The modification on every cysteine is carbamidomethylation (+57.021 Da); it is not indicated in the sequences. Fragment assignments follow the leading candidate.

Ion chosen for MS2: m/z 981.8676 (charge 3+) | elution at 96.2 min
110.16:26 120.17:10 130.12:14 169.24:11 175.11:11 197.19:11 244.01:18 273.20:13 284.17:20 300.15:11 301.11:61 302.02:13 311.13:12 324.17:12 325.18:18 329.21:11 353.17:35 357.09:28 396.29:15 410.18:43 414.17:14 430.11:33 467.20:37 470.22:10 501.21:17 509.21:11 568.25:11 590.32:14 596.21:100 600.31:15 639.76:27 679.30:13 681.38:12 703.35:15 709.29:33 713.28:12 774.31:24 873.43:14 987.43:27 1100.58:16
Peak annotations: immonium H (110.16); y1 (175.11); b2 (301.11); b6 2+ (357.09); b3 (430.11); b4 (501.21); y5 (590.32); b5 (600.31); b11 2+ or y17 3+ (639.76); y12 2+ or b12-H2O 2+ (679.30); y6 (703.35); b6 (713.28); y7 (774.31); y8 (873.43); y9 (987.43); y10 (1100.58)
Best match: YHEAVLQSVHNPVLQQLNVAISSLQR
Assignment confidence: secure
Other contenders: none in contention
Elemental formula: C130H211N39O39 | Intensity explained: 42% | Bond coverage: 12 of 25 | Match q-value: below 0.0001 | Measured neutral mass: 2942.581 Da | Order not fixed by the main ion series: Y1-H2, Q7-Q16, S22-Q25

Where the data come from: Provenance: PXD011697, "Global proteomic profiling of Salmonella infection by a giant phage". Sample origin: Salmonella phage SPN3US. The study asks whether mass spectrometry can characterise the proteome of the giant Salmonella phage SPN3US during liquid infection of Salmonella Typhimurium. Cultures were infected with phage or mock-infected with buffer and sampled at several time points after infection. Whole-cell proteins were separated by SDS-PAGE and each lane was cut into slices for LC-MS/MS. Sample conditions: material: cells; medium: M9CA medium with glucose. Proteolysis was carried out with trypsin. Instrument used: Orbitrap Fusion Lumos. Expect fragment mass errors of up to 0.5 m/z.